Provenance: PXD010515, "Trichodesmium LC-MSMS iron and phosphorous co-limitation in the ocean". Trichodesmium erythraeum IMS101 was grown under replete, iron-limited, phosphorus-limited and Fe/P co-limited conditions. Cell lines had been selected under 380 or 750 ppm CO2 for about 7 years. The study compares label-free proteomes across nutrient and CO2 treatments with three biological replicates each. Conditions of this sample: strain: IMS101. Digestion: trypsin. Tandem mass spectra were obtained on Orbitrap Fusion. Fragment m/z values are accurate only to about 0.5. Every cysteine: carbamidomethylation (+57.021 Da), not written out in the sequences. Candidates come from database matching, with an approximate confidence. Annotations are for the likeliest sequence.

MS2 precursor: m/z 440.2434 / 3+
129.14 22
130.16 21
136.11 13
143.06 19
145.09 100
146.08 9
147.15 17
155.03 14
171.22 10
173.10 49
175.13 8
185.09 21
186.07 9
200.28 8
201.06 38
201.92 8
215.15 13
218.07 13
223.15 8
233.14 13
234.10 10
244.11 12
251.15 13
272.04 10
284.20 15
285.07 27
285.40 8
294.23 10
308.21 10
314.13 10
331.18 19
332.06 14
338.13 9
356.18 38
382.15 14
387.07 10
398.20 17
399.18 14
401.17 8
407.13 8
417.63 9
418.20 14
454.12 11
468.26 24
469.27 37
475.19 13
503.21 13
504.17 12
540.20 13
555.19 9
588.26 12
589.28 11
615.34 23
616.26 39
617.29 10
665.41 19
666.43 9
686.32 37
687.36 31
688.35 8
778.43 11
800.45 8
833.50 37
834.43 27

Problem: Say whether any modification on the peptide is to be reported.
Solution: No modification to report.

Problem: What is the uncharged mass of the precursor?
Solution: Using (m/z − 1.00728) × 3, the mass is 1317.708 Da.

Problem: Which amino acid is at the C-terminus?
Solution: It is lysine (K).

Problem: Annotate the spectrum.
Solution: [(145.09, "a2"), (173.10, "b2"), (686.32, "y6"), (833.50, "y7"), (468.26, "y4"), (615.34, "y5"), (129.14, "y1-H2O"), (331.18, "y3"), (147.15, "y1"), (155.03, "b2-H2O"), (218.07, "y2"), (244.11, "b3"), (308.21, "y5 2+ or b6-H2O 2+")]

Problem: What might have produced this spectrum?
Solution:
  TAAELFAFHLAK (confidence 0.99)

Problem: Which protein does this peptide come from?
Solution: Uncharacterized protein (Tery_2137, Q113F3), residues 49 to 60.